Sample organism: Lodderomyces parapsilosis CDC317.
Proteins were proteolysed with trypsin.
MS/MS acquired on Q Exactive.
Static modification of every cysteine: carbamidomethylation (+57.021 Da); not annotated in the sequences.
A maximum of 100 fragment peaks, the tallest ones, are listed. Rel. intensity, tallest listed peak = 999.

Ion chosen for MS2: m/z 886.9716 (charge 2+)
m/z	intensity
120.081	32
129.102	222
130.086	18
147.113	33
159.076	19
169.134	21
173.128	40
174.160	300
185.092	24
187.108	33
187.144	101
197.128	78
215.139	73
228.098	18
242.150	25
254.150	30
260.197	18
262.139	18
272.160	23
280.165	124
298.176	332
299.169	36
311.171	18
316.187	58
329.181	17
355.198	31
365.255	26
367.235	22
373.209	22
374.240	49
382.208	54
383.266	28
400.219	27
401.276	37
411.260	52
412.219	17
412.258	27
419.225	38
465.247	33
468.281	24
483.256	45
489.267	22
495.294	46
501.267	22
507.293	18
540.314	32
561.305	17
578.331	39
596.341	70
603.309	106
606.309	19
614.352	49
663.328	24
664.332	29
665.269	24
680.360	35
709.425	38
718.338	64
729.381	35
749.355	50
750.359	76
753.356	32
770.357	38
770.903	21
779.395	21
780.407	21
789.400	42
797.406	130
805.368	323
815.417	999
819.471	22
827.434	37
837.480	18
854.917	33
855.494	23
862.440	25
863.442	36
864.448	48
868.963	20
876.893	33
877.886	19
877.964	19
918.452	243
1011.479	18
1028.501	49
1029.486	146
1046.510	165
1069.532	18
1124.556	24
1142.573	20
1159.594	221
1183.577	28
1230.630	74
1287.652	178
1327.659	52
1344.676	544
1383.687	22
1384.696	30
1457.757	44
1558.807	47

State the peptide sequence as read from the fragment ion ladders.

Neutral precursor mass: 1771.929 Da, from m/z 886.9716 at charge 2+.

y series, C-terminal residue first, counted from water plus a proton (19.018):
y1 147.113: +128.095 = K
y2 260.197: +113.084 = L/I
y3 374.240: +114.043 = N
y4 489.267: +115.027 = D
y5 603.309: +114.042 = N
y6 718.338: +115.029 = D
y7 805.368: +87.030 = S
y8 918.452: +113.084 = L/I
y9 1046.510: +128.058 = Q
y10 1159.594: +113.084 = L/I
y11 1230.630: +71.036 = A
y12 1287.652: +57.022 = G
y13 1344.676: +57.024 = G
y14 1457.757: +113.081 = L/I
y15 1558.807: +101.050 = T
From the final y ion to the full peptide (MH+): 214.13 = a gap that may be L/I + T (this step gives no order)

b fragments, read from the N-terminus, starting with one proton (1.007):
b2 215.139: +214.132 = a gap that may be L/I + T (this step gives no order)
b3 316.187: +101.048 = T
b? 614.352: +298.165 = residues not identified by this step
b? 855.494: +241.142 = a gap that may be L/I + Q (this step gives no order)

Reading, N- to C-terminus: <gap 214.132>TLGGALQLSDNDNLK (unresolved stretches are given as masses). Each L may be isoleucine.

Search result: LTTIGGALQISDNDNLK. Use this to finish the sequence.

The gap of 214.132 is LT, calculated 214.132.
Peptide mass: 1771.932 Da (calculated).

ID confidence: 99%
Ions assigned: 129.10 y_1-H2O; 130.09 y_1-NH3; 147.11 y_1; 187.14 a_2; 197.13 b_2-H2O; 215.14 b_2; 242.15 internal-LQ; 254.15 internal-TIG-H2O; 260.20 y_2; 272.16 internal-TIG; 298.18 b_3-H2O; 299.17 internal-IGGA; 311.17 internal-QIS-H2O; 316.19 b_3; 329.18 internal-QIS; 373.21 internal-TTIG; 374.24 y_3; 411.26 b_4-H2O; 468.28 b_5-H2O; 489.27 y_4; 596.34 b_7-H2O; 603.31 y_5; 614.35 b_7; 664.33 y_13-NH3++; 709.43 b_8-H2O; 718.34 y_6; 729.38 y_14++; 770.90 y_15-H2O++; 805.37 y_7; 837.48 b_9-H2O; 855.49 b_9; 877.96 p-H2O++; 918.45 y_8; 1028.50 y_9-H2O; 1029.49 y_9-NH3; 1046.51 y_9; 1142.57 y_10-NH3; 1159.59 y_10; 1230.63 y_11; 1287.65 y_12; 1327.66 y_13-NH3; 1344.68 y_13; 1457.76 y_14; 1558.81 y_15